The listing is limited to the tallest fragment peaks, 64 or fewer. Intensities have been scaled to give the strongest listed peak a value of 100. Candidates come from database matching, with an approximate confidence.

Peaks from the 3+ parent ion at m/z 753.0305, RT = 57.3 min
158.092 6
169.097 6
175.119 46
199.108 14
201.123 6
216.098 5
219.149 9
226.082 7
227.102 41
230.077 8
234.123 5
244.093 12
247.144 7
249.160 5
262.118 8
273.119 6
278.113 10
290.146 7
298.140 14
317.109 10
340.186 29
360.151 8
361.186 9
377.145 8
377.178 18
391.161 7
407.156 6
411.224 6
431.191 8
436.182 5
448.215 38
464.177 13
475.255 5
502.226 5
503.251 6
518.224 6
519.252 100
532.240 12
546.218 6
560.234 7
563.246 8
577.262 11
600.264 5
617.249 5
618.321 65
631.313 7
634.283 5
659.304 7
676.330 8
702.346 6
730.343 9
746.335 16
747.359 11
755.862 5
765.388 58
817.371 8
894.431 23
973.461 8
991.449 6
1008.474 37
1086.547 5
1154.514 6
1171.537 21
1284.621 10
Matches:
1. LSDNFVAPELYNEFVAASDR	99%
Modified residues: none; Molecular formula: C101H149N25O34; Calculated mass: 2256.0699 Da; Precursor mass error: -0.1 ppm; Cleavages seen: 15 of 19; From protein: Methionine--tRNA ligase (metG, B6EIY5); Location: 408-427; Organism: Aliivibrio salmonicida; Precursor neutral mass: 2256.070 Da
Fragment annotation:
158.092 6 y1-17
169.097 6 internal-AP
175.119 46 y1
199.108 14 internal-PE-28
201.123 6 b2
216.098 5 y4-17^2
219.149 9 internal-FV-28
226.082 7 internal-NE-18
227.102 41 internal-PE
230.077 8 internal-DN
234.123 5 internal-NF-28
244.093 12 internal-NE
247.144 7 internal-FV
249.160 5 n/a
262.118 8 internal-NF
273.119 6 y2-17
278.113 10 internal-YN
290.146 7 y2
298.140 14 b3-18
317.109 10 internal-SDN
340.186 29 internal-PEL
360.151 8 y3-17
361.186 9 internal-NFV
377.145 8 internal-DNF
377.178 18 y3
391.161 7 internal-NEF
407.156 6 internal-YNE
411.224 6 internal-APEL
431.191 8 y4-17
436.182 5 n/a
448.215 38 y4
464.177 13 internal-SDNF
475.255 5 n/a
502.226 5 y5-17
503.251 6 internal-PELY
518.224 6 n/a
519.252 100 y5
532.240 12 n/a
546.218 6 n/a
560.234 7 b5-17
563.246 8 n/a
577.262 11 b5
600.264 5 n/a
617.249 5 n/a
618.321 65 y6
631.313 7 n/a
634.283 5 n/a
659.304 7 b6-17
676.330 8 b6
702.346 6 n/a
730.343 9 b7-17
746.335 16 internal-PELYNE
747.359 11 b7
755.862 5 y13^2
765.388 58 y7
817.371 8 n/a
894.431 23 y8
973.461 8 b9
991.449 6 y9-17
1008.474 37 y9
1086.547 5 b10
1154.514 6 y10-17
1171.537 21 y10
1284.621 10 y11

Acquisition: In terms of species, the sample is from Aliivibrio salmonicida LFI1238. The study tests whether the fish pathogen Aliivibrio salmonicida LFI1238 can degrade and use chitin despite gene decay in its chitinolytic pathway. Proteomics was done on cultures grown on beta-chitin as the sole carbon source, split into supernatant, cell pellet and substrate-bound fractions, to detect the chitinase and lytic polysaccharide monooxygenases. Sample conditions: strain: LFI1238; medium: minimal medium with 1% beta-chitin as sole carbon source; time: mid-exponential phase. The digest was prepared with trypsin. These are HCD spectra acquired on Q Exactive.